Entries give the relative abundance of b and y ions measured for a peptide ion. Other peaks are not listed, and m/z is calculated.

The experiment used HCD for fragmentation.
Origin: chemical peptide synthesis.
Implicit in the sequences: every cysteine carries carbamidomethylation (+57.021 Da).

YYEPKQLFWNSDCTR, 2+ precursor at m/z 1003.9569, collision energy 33
327.134(35) = b2
436.197(48) = y3
456.177(10) = b3
638.256(23) = y5
727.846(24) = y11 2+
752.299(37) = y6
776.372(100) = y12 2+
809.383(12) = b6
922.467(12) = b7
938.378(89) = y7
1085.447(95) = y8
1198.531(64) = y9
1326.590(65) = y10
1454.685(15) = y11
1551.737(65) = y12

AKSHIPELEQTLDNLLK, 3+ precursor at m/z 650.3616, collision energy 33
147.113(42) = y1
187.144(12) = y3 2+
200.139(12) = b2
244.166(2) = y4 2+
260.197(27) = y2
269.161(8) = b5 2+
317.687(5) = b6 2+
373.281(12) = y3
382.208(29) = b7 2+
424.230(23) = b4
438.751(22) = b8 2+
487.324(35) = y4
503.272(24) = b9 2+
537.314(100) = b5
567.301(9) = b10 2+
602.351(55) = y5
617.825(4) = b11 2+
634.367(4) = b6
706.885(18) = y12 2+
715.435(58) = y6
731.880(4) = b13 2+
763.410(47) = b7
763.427(47) = y13 2+
788.902(3) = b14 2+
816.483(85) = y7
831.957(3) = y14 2+
876.494(31) = b8
944.541(37) = y8
1005.536(22) = b9
1073.584(25) = y9
1133.595(5) = b10
1186.668(11) = y10
1315.710(6) = y11
1412.763(5) = y12

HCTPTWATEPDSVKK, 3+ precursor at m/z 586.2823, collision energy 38
147.113(17) = y1
248.602(1) = b4 2+
275.208(28) = y2
298.097(52) = b2
299.126(3) = b5 2+
337.198(15) = y6 2+
374.276(6) = y3
392.166(5) = b6 2+
399.145(40) = b3
427.684(2) = b7 2+
461.308(28) = y4
478.208(3) = b8 2+
496.197(3) = b4
576.335(12) = y5
597.245(63) = b5
673.388(100) = y6
783.324(20) = b6
802.430(13) = y7
854.361(8) = b7
903.478(29) = y8
955.409(2) = b8
974.515(13) = y9
1084.452(1) = b9
1160.595(2) = y10

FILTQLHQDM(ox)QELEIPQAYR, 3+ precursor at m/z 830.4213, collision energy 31
175.119(28) = y1
261.160(45) = b2
317.669(9) = y5 2+
537.278(9) = y4
634.331(100) = y5
747.415(32) = y6
876.457(44) = y7
989.541(34) = y8
1058.510(9) = y17 2+
1096.579(8) = b9
1115.052(8) = y18 2+
1118.584(10) = y9
1246.643(10) = y10
1500.715(6) = b12

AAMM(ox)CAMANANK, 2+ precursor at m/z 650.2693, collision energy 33
143.081(19) = b2
147.113(42) = y1
261.156(30) = y2
274.122(40) = b3
332.193(26) = y3
421.157(19) = b4
446.236(35) = y4
513.712(35) = y9 2+
517.273(43) = y5
579.232(23) = y10 2+
581.188(10) = b5
648.313(47) = y6
652.225(7) = b6
719.350(62) = y7
783.266(5) = b7
879.381(100) = y8
968.346(3) = b9
1026.417(28) = y9
1157.457(10) = y10

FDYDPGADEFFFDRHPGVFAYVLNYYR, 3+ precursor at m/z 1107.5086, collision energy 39
175.119(74) = y1
263.103(100) = b2
338.182(19) = y2
426.166(5) = b3
501.246(12) = y3
541.193(9) = b4
615.289(21) = y4
728.373(30) = y5
827.441(19) = y6
877.960(49) = y14 2+
935.473(6) = y15 2+
990.504(27) = y7
1009.008(9) = y16 2+
1061.542(31) = y8
1082.542(10) = y17 2+
1156.076(6) = y18 2+
1208.610(29) = y9
1220.597(16) = y19 2+
1307.678(6) = y10
1342.140(5) = y22 2+
1364.700(16) = y11
1461.753(68) = y12
1598.811(20) = y13